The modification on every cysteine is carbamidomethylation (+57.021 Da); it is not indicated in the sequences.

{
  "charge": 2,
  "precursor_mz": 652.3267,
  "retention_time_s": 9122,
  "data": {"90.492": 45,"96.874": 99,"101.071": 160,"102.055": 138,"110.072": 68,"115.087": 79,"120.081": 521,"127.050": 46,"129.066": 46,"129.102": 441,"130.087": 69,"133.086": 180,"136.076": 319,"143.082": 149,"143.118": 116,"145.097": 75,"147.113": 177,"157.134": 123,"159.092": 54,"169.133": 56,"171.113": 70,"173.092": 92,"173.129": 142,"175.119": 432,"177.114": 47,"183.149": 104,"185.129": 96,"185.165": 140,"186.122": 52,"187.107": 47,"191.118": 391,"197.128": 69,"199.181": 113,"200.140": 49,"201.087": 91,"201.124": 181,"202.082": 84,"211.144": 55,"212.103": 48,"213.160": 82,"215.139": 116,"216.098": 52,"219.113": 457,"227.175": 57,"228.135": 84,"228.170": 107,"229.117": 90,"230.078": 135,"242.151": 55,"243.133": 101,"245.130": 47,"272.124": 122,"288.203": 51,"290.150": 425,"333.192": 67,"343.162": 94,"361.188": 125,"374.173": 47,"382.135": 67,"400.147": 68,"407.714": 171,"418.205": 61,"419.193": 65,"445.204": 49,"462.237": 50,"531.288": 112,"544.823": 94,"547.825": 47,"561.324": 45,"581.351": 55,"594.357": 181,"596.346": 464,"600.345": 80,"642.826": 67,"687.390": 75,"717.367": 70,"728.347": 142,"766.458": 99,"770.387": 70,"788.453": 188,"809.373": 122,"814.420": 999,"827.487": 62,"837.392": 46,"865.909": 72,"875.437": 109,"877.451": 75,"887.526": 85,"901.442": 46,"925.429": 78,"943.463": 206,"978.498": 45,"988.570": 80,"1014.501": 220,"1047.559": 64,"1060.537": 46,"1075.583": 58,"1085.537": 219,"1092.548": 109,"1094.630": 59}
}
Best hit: AFAAEPWLQDR - firm
PTMs: none | Molecular formula: C60H86N16O17 | Monoisotopic mass: 1302.6357 Da | Explained intensity: 39% | Bonds covered: 9 of 10 | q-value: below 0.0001 | Precursor neutral mass: 1302.639 Da
Peak annotations:
175.12	y1
418.21	y3
531.29	y4
717.37	y5
814.42	y6
407.71	y6++
943.46	y7
1085.54	y9
219.11	b2
290.15	b3
361.19	b4
1014.50	b9
191.12	a2
333.19	a4
272.12	internal AAE
419.19	internal FAAE
101.07	Imm-Q
102.06	Imm-E
120.08	Imm-F
159.09	Imm-W

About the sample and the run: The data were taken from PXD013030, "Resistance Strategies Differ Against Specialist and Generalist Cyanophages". Conditions of this sample: organism: Synechococcus; treatment: cyanophage infection. The protease used was trypsin. Mass spectrometer Q Exactive, fragmentation HCD.